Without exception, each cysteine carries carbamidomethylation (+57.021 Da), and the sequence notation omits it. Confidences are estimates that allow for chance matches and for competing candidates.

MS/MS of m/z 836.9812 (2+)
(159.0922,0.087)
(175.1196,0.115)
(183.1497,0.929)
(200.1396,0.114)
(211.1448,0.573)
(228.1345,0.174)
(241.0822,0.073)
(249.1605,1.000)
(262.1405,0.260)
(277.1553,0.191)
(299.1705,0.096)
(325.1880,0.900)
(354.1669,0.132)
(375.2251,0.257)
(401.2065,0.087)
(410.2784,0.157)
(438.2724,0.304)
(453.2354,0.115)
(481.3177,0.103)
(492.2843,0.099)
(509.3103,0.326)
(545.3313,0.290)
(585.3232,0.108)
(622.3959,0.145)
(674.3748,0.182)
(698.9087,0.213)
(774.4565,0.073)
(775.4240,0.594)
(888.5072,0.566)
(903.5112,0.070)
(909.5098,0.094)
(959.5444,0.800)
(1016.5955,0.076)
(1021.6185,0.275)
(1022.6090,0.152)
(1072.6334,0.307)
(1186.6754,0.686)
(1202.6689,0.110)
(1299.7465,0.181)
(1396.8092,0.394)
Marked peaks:
ion	m/z
y2	262.1405
y3	375.2251
y5	545.3313
y6	674.3748
y7	775.4240
y8	888.5072
y9	959.5444
y10	1072.6334
y11	1186.6754
y12	1299.7465
y13	1396.8092
y13++	698.9087
b2	277.1553
y11-NH3++	585.3232
a2	249.1605
internal-IP-CO	183.1497
internal-LN-CO	200.1396
internal-IP	211.1448
internal-LN	228.1345
internal-NLA	299.1705
internal-PLN	325.1880
internal-ITEG	401.2065
internal-IPLN	438.2724
internal-PLNLA	509.3103
internal-PLNLAI	622.3959
What it could be: {"YIPLNLAITEGIIDK": 0.99}
Chemical formula: C78H129N17O23 | Calculated mass: 1671.9447 Da | Bond coverage: 11 of 14 | Measured neutral mass: 1671.948 Da

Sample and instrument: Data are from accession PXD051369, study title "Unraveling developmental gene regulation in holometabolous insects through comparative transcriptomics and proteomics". Source organism: Bombyx mori. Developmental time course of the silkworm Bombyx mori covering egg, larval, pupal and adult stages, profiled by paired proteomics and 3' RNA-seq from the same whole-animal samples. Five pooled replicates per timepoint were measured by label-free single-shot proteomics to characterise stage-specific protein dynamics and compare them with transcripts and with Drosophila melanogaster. Enzyme used for proteolysis: trypsin. Tandem mass spectra were obtained on Orbitrap Exploris 480 by means of HCD fragmentation.